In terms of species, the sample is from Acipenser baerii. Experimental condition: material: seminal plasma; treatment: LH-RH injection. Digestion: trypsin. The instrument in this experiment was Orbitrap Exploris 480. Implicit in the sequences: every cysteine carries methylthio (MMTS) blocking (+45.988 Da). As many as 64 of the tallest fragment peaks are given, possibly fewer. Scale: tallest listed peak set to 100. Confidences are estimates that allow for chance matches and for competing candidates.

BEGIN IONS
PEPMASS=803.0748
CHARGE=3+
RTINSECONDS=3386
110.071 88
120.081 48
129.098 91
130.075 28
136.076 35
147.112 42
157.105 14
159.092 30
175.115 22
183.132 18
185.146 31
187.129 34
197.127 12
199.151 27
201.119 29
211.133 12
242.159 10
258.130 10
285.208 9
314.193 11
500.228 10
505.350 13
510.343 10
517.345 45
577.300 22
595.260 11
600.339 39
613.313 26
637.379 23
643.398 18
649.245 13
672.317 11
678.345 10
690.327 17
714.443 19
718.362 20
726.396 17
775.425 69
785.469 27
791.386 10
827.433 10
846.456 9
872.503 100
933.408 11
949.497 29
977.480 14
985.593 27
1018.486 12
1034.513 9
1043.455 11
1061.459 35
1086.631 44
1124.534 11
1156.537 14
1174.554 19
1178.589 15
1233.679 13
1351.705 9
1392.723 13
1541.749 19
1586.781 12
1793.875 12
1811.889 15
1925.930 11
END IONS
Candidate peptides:
- [Gln->pyro-Glu]-QKTTM[Oxidation]TNEQLM[Oxidation]TISAGFHLLK - 0.99
Modifications: cyclisation to pyroglutamate on the N-terminus, oxidation on M5 and oxidation on M11
Mass error: +4.3 ppm
Matched intensity: 36%
From protein: Serum albumin 2 (EOD39_11471, A0A662YVA5)
Position in protein: 599-619
Neutral mass: 2406.203 Da
Residues whose order the peaks leave open: Q1-T6, N7-E8, G16-F17, H18-L20
Fragment annotation: 110.071 = Imm-H | 120.081 = Imm-F | 147.112 = y1 | 510.343 = y4 | 672.317 = b6-H2O | 690.327 = b6 | 714.443 = y6 | 785.469 = y7 | 872.503 = y8 | 933.408 = b8 | 985.593 = y9 | 1043.455 = b9-H2O | 1061.459 = b9 | 1086.631 = y10 | 1156.537 = b10-H2O | 1174.554 = b10 | 1233.679 = y11